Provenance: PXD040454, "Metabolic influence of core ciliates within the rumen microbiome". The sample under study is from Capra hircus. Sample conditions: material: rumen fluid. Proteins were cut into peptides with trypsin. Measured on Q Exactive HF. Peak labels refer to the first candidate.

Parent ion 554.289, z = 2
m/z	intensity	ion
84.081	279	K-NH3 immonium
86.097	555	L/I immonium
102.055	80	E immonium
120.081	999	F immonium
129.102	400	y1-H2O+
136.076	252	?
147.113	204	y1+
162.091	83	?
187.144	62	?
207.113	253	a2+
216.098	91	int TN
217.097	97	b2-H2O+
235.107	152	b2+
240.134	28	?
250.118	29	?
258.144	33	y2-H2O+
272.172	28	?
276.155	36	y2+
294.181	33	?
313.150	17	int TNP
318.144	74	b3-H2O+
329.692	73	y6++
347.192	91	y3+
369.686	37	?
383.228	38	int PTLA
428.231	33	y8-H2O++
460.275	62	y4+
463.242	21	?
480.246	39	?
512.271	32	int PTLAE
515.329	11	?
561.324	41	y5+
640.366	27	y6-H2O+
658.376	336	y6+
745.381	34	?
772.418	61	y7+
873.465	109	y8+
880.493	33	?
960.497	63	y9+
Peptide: FSTNPTLAEK (confident)
Calculated mass: 1106.5608 Da
Backbone bonds with an ion: 9 of 9
Order taken from the database: none